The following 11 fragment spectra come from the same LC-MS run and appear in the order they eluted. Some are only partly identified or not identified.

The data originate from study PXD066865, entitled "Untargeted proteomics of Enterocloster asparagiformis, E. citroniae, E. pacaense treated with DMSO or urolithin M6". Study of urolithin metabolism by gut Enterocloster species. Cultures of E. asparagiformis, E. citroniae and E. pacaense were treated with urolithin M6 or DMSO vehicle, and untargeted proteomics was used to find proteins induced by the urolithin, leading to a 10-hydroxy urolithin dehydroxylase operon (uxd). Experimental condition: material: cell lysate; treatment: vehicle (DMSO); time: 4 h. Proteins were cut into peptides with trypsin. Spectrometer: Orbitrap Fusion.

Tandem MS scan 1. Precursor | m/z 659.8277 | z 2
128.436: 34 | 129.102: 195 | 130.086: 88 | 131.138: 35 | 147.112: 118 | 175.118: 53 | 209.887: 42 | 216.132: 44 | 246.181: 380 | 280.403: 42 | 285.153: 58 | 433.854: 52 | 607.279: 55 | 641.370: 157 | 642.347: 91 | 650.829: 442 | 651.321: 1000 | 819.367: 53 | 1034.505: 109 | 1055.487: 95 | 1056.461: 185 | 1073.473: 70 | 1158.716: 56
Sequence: QGVSKEEAEDVK
Confidence: fairly high
Precursor error: -0.3 ppm | Cleavages seen: 4 of 11
Identified fragments: 129.102 -> y1-H2O; 130.086 -> y1-NH3; 147.112 -> y1; 216.132 -> int. SK; 246.181 -> y2; 285.153 -> b3; 650.829 -> precursor-H2O 2+; 651.321 -> precursor-NH3 2+; 819.367 -> y7; 1034.505 -> y9; 1056.461 -> b10-NH3; 1073.473 -> b10

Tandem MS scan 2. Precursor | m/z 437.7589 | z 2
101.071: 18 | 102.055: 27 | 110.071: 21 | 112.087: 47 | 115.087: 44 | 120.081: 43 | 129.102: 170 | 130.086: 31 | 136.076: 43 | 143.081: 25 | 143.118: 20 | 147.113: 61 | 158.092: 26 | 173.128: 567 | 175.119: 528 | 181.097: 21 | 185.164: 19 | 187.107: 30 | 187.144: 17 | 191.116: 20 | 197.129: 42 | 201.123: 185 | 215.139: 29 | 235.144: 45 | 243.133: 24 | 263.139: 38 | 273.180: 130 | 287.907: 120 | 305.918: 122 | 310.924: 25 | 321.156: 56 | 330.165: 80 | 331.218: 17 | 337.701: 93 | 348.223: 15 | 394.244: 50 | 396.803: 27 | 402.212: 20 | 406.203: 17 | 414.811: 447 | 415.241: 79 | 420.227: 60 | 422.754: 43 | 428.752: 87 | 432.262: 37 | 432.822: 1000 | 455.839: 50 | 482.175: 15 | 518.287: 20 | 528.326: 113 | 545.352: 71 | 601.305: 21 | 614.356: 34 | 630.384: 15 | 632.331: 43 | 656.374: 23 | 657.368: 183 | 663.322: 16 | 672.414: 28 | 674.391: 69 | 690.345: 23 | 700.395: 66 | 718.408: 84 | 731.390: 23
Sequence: SLELTRR
Confidence: fairly high
Precursor error: +0.0 ppm | Cleavages seen: 6 of 6
Identified fragments: 102.055 -> Imm-E; 112.087 -> Imm-R-NH3; 158.092 -> y1-NH3; 173.128 -> a2; 175.119 -> y1; 187.144 -> int. LT-CO; 197.129 -> int. LT-H2O; 201.123 -> b2; 215.139 -> int. LT; 243.133 -> int. LE; 273.180 -> y4 2+; 330.165 -> b3; 331.218 -> y2; 337.701 -> y5 2+; 394.244 -> y6 2+; 415.241 -> y3-NH3; 428.752 -> precursor-H2O 2+; 432.262 -> y3; 528.326 -> y4-NH3; 545.352 -> y4; 656.374 -> y5-H2O; 657.368 -> y5-NH3; 674.391 -> y5; 700.395 -> b6

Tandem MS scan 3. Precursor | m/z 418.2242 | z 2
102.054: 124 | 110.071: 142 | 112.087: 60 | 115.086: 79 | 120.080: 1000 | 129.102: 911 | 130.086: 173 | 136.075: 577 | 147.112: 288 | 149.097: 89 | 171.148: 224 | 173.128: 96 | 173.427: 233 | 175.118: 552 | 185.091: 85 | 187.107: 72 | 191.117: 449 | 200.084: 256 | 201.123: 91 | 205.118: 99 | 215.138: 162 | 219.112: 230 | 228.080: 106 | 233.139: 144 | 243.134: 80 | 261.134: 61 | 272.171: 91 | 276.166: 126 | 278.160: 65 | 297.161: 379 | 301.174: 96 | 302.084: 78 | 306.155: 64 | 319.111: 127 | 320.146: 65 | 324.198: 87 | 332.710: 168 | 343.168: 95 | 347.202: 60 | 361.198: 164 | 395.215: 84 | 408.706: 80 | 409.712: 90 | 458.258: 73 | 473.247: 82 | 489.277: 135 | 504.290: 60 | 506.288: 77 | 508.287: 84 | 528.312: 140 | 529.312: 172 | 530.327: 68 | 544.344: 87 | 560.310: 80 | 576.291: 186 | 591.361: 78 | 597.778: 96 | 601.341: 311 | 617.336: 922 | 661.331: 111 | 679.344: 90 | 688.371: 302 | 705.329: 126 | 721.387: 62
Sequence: FAGASNIR
Confidence: medium
Identified fragments: 112.087 -> Imm-R-NH3; 120.080 -> Imm-F; 175.118 -> y1; 191.117 -> a2; 219.112 -> b2; 409.712 -> precursor-NH3 2+; 489.277 -> y4; 560.310 -> y5; 617.336 -> y6; 661.331 -> b7; 688.371 -> y7

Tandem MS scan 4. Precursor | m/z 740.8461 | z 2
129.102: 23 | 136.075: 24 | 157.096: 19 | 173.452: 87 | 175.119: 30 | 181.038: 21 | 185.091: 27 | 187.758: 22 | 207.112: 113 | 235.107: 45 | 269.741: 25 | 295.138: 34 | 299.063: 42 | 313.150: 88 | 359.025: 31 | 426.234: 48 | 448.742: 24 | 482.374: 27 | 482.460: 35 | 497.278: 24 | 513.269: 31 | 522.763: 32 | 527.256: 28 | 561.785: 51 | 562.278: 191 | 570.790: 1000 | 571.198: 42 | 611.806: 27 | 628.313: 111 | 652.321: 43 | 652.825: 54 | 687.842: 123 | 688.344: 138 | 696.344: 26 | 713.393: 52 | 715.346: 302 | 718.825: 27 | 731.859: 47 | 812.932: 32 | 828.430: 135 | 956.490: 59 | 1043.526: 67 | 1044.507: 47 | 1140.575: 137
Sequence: not identified

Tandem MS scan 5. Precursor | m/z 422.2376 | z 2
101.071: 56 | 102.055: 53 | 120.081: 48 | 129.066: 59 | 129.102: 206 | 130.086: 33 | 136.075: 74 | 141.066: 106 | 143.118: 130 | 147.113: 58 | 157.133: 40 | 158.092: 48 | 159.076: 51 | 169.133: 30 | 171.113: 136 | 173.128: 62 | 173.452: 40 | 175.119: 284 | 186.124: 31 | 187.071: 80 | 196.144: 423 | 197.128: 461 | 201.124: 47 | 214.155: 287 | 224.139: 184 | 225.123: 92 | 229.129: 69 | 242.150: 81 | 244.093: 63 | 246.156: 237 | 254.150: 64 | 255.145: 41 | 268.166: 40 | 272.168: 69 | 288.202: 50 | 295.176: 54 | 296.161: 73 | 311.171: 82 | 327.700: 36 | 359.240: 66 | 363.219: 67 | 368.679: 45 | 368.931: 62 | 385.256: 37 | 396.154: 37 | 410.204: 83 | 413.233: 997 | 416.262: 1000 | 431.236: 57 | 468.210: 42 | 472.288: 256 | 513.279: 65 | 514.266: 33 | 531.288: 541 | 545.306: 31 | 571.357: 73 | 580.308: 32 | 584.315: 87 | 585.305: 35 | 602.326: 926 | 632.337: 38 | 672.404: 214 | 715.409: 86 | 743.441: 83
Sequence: QLADGLAR
Confidence: medium
Next best: QIADGLAR - very low
These differ only by I and L, which have the same mass.
Identified fragments for the first candidate: 101.071 -> a1; 143.118 -> int. GL-CO; 158.092 -> y1-NH3; 159.076 -> int. AD-CO; 171.113 -> int. GL; 175.119 -> y1; 187.071 -> int. AD; 214.155 -> a2; 224.139 -> b2-H2O; 225.123 -> b2-NH3; 229.129 -> y2-NH3; 242.150 -> b2; 244.093 -> int. ADG; 246.156 -> y2; 295.176 -> b3-H2O; 296.161 -> b3-NH3; 359.240 -> y3; 410.204 -> b4-H2O; 413.233 -> precursor-H2O 2+; 416.262 -> y4; 468.210 -> b5-NH3; 513.279 -> y5-H2O; 514.266 -> y5-NH3; 531.288 -> y5; 580.308 -> b6-H2O; 584.315 -> y6-H2O; 585.305 -> y6-NH3; 602.326 -> y6; 715.409 -> y7

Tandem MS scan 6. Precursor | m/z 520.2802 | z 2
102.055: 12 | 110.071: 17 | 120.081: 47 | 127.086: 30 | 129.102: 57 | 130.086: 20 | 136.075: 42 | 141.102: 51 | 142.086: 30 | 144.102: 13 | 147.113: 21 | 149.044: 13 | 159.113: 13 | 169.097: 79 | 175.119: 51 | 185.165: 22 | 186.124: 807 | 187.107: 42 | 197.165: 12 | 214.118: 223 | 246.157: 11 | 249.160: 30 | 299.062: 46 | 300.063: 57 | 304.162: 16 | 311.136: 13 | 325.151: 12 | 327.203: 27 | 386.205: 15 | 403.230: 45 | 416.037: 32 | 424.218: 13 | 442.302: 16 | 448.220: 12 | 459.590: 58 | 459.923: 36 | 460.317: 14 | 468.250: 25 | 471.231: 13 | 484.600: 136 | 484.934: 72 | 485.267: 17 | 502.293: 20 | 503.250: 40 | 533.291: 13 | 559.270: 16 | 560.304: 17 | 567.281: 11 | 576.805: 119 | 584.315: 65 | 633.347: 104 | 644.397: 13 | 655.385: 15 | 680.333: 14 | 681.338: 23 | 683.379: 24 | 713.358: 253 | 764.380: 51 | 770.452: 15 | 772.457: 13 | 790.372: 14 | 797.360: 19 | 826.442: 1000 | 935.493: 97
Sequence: no confident match

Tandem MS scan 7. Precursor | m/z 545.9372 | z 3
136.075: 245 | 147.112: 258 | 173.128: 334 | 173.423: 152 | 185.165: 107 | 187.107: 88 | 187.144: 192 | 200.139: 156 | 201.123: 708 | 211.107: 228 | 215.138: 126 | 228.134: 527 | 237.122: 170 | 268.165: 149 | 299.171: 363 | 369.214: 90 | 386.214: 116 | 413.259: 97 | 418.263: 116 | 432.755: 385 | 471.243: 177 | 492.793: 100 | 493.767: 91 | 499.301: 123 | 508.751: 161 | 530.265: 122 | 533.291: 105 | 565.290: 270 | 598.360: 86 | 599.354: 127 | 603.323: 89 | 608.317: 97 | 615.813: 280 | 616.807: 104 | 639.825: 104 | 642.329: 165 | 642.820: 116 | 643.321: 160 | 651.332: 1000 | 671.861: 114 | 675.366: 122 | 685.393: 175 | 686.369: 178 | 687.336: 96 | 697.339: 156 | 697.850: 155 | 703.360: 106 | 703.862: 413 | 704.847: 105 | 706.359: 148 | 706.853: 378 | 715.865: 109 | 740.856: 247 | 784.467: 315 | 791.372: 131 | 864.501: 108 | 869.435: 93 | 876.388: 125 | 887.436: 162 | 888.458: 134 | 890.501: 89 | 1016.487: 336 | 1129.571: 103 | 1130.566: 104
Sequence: no peptide assigned

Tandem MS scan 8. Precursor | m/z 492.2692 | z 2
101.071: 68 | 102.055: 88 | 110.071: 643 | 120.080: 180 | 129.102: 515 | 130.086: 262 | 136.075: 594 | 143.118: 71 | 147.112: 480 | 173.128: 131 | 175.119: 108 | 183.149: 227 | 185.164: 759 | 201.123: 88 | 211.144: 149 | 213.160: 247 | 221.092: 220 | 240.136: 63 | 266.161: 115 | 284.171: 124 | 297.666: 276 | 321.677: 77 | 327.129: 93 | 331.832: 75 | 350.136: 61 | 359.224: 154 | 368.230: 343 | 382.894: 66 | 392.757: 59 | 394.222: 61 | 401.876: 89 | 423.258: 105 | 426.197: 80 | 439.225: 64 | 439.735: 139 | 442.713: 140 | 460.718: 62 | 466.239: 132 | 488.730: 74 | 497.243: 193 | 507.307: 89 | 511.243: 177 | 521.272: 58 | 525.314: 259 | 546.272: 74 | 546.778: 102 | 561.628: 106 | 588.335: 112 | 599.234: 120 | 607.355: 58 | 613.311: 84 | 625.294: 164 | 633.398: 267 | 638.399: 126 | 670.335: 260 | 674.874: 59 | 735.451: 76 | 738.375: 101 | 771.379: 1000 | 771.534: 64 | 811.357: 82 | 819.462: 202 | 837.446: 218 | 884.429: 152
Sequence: VITGFYAGR
Confidence: fairly high
Precursor error: +0.2 ppm | Cleavages seen: 5 of 8
Identified fragments: 120.080 -> Imm-F; 136.075 -> Imm-Y; 175.119 -> y1; 185.164 -> a2; 213.160 -> b2; 466.239 -> y4; 613.311 -> y5; 670.335 -> y6; 771.379 -> y7

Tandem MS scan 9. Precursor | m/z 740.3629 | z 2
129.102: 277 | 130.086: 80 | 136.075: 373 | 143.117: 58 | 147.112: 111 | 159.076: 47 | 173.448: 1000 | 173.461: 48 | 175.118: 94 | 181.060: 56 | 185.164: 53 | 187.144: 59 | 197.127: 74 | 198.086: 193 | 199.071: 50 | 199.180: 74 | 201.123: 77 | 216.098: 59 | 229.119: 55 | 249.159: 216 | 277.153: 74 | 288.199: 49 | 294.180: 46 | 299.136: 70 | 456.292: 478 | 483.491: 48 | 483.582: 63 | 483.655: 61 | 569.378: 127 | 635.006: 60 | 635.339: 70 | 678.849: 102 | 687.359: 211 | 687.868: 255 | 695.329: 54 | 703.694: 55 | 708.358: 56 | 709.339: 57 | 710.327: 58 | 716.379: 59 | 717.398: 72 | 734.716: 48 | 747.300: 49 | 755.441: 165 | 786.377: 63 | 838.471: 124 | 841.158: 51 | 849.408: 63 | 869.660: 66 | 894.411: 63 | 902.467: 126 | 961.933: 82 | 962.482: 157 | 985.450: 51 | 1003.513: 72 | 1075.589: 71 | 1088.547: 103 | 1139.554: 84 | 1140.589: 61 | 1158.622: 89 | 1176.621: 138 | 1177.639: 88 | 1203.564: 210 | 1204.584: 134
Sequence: YLDGEM[Oxidation]GEIPLAR
Confidence: fairly high
Precursor error: +2.5 ppm | Cleavages seen: 7 of 12
Identified fragments: 136.075 -> Imm-Y; 175.118 -> y1; 249.159 -> a2; 277.153 -> b2; 456.292 -> y4; 569.378 -> y5; 708.358 -> precursor-CH4SO 2+; 755.441 -> y7; 838.471 -> y8-CH4SO; 902.467 -> y8; 1088.547 -> y10; 1203.564 -> y11

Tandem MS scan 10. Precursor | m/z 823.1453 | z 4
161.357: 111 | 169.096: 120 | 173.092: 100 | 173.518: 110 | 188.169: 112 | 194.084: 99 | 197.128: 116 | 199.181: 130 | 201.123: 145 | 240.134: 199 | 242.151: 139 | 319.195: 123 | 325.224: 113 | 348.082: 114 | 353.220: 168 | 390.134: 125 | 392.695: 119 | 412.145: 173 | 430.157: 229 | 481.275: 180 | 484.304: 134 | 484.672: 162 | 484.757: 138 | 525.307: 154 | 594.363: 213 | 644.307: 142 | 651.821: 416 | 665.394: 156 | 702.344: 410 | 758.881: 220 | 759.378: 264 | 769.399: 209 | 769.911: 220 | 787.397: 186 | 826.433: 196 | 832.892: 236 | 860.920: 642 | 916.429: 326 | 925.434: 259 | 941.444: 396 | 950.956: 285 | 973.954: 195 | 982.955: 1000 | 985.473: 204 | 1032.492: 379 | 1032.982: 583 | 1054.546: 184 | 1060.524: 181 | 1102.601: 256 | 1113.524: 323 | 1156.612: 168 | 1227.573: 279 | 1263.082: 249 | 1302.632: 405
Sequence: TAPAAIQIAC[+58.0055]DLVDEGM[+15.9949]ITPEEAVC[+58.0055]RIEAK
Confidence: fairly high
Identified fragments: 169.096 -> int. AP; 173.092 -> b2; 201.123 -> y2-NH3; 240.134 -> int. APA; 242.151 -> a3; 353.220 -> int. PAAI; 390.134 -> int. C[+58.0055]DL; 481.275 -> int. PAAIQ; 525.307 -> b6; 594.363 -> int. PAAIQI; 651.821 -> y11 2+; 702.344 -> y12 2+; 758.881 -> y13 2+; 759.378 -> y6-H2O; 860.920 -> y15 2+; 916.429 -> y16-H2O 2+; 925.434 -> y16 2+; 950.956 -> y17-CH4SO 2+; 973.954 -> y17-H2O 2+; 982.955 -> y17 2+; 1032.492 -> y18 2+; 1113.524 -> b11; 1302.632 -> y11

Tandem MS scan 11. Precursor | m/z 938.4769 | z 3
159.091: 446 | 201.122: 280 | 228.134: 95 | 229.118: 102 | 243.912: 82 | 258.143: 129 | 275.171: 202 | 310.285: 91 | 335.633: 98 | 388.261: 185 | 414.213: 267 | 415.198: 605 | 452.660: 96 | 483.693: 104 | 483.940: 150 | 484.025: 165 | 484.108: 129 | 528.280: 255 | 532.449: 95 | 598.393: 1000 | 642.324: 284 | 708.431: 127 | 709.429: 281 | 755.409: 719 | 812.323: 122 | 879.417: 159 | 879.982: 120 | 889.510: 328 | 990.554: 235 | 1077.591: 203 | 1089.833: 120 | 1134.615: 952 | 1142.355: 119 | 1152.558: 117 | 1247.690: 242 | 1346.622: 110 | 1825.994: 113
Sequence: unassigned